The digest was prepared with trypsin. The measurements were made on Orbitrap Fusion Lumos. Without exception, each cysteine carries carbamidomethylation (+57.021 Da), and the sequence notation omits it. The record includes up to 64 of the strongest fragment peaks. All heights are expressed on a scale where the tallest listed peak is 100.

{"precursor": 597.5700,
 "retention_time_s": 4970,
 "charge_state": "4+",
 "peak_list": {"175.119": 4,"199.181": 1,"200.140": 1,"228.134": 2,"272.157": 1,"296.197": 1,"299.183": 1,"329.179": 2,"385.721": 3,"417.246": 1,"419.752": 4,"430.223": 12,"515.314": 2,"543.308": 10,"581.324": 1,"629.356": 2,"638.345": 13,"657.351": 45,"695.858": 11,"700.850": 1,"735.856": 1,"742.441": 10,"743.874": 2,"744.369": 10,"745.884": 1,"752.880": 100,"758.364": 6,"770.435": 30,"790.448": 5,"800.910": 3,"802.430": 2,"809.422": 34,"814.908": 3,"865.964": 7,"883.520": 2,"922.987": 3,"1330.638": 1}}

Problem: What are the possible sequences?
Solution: RAAMLNLINDNNTRPYILER (confidence 0.99)

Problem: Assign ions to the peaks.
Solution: 175.119 y1 | 200.140 internal-LN-CO | 228.134 internal-LN | 272.157 b5²⁺ | 299.183 b3 | 329.179 b6²⁺ | 385.721 b7²⁺ | 417.246 y3 | 430.223 b4 | 515.314 a5 | 543.308 b5 | 581.324 y9²⁺ | 629.356 a6 | 638.345 y10²⁺ | 657.351 b6 | 695.858 y11²⁺ | 742.441 a7 | 743.874 y12-H2O²⁺ | 744.369 y12-NH3²⁺ | 752.880 y12²⁺ | 770.435 b7 | 790.448 y6 | 800.910 y13-NH3²⁺ | 809.422 y13²⁺ | 865.964 y14²⁺ | 883.520 b8 | 922.987 y15²⁺

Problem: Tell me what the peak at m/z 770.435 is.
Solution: The annotation at m/z 770.435 is b7, which stands for the first 7 residues (RAAMLNL), charge 1+.

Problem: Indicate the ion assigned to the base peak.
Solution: What appears at m/z 752.880 is y12²⁺, namely the last 12 residues (NDNNTRPYILER), charge 2+.

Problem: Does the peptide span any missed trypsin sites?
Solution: 1 found, after R1.